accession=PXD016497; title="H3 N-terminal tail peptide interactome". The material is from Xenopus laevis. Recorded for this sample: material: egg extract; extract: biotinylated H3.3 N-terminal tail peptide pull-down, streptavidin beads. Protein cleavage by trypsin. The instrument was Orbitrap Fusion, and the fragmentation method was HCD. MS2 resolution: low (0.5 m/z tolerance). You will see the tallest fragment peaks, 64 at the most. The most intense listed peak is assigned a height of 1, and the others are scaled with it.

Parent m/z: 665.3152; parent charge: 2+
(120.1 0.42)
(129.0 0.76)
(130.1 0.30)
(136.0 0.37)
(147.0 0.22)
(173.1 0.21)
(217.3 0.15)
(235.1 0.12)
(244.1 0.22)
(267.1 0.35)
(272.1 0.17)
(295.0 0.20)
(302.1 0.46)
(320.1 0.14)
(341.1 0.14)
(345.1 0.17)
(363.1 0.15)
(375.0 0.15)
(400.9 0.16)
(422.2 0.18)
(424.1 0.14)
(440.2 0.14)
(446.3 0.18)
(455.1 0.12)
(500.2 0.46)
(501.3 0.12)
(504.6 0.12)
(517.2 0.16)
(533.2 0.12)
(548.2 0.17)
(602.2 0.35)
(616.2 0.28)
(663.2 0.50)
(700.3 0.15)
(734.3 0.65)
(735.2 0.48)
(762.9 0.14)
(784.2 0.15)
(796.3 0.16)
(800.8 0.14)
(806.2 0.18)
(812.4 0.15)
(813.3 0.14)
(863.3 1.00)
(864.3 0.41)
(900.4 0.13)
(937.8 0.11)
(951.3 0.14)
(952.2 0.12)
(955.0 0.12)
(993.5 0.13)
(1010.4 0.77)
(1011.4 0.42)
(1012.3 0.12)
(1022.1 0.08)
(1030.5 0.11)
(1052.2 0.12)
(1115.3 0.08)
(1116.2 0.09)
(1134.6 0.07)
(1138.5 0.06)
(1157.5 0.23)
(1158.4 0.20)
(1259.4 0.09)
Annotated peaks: imm. F = 120.1; imm. Y = 136.0; b2+ = 173.1; y2+ = 272.1; b3-H2O+ = 302.1; b3+ = 320.1; y5+ = 500.2; y5+ iso1 = 501.3; y6+ = 663.2; y7+ = 734.3; y8+ = 863.3; y8+ iso1 = 864.3; y9+ = 1010.4; y9+ iso1 = 1011.4; b11-NH3+ = 1138.5; y10+ = 1157.5; y10+ iso1 = 1158.4
Assignment: ATFFEAYGNGPR, 0.99
Theoretical neutral mass: 1328.6149 Da | Explained intensity: 45% | Cleavages seen: 7 of 11 | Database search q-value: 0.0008 | Species: Xenopus laevis | Order not shown by the fragments: A1-T2, G8-G10, P11-R12